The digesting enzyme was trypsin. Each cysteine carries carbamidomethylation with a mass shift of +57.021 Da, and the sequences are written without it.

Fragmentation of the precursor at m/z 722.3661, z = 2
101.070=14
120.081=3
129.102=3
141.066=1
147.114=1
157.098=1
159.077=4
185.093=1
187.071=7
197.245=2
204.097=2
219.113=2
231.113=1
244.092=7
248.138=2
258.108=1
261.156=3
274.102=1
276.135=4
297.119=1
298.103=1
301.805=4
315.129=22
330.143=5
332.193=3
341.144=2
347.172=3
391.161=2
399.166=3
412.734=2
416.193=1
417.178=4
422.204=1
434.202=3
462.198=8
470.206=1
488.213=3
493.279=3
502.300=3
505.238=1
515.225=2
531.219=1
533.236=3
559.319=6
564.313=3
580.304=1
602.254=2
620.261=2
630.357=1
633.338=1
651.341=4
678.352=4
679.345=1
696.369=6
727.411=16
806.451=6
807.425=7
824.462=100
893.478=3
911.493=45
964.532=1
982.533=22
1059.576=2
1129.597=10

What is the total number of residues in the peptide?
The peptide has 15 residues.

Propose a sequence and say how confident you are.
ADQFASPPAGGLANK
Confidence: very strong

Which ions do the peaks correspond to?
y1 +K 147.114, y2 +N 261.156, y3 +A 332.193, y5 +GL 502.300, y6 +G 559.319, y7 +A 630.357, y8 +P 727.411, y9 +P 824.462, y9^2+ 412.734, y10 +S 911.493, y11 +A 982.533, y12 +F 1129.597, b2 +AD 187.071, b3 +Q 315.129, b4 +F 462.198, b5 +A 533.236, b6 +S 620.261, y1-H2O 129.102, y10-H2O 893.478, b3-H2O 297.119, b3-NH3 298.103, b5-H2O 515.225, b6-H2O 602.254, a2 159.077, a4 434.202, a5 505.238, SP-CO internal 157.098, SP internal 185.093, FA internal 219.113, DQ internal 244.092, QF-CO internal 248.138, QF internal 276.135, QFA internal 347.172, DQF internal 391.161, PPAGGL internal 493.279, imm. Q 101.070, imm. F 120.081